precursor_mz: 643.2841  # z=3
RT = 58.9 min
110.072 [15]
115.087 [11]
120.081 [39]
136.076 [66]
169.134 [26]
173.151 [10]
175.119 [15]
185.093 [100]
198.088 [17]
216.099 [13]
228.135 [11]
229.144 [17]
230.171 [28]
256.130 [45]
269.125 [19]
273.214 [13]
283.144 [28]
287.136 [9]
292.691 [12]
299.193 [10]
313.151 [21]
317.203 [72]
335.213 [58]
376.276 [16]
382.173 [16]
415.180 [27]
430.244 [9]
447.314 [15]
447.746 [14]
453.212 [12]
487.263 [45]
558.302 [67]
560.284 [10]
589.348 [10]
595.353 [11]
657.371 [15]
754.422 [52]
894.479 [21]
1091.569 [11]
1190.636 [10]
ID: [+42.0106]-AAAGSAAVS[+79.9663]GAGT[+79.9663]PVAGPTGR
Chance of being right: 65%
Not ruled out: [+42.0106]-AAAGS[+79.9663]AAVSGAGT[+79.9663]PVAGPTGR, probability 30%
Protein match: SNARE-associated protein Snapin (Snapin, Q9Z266)
Position in protein: 2-22
Measured neutral mass: 1926.830 Da
Matched peaks for the first candidate: 175.12 y1, 430.24 y4, 487.26 y5, 558.30 y6, 657.37 y7, 754.42 y8, 185.09 b2, 256.13 b3, 313.15 b4, 894.48 y10-H3PO4, 447.75 y10-H3PO4^2, 382.17 b5-H2O, 453.21 b6-H2O, 228.14 a3, 198.09 internal AGS-H2O, 216.10 internal AGS, 287.14 internal AAGS

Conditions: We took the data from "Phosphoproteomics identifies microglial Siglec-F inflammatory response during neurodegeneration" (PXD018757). Source organism: Mus musculus. Sample details: method: TMT labelled, phosphopeptide enrichment, LC-MS/MS. For digestion, trypsin was used. Note that fragmentation was by HCD.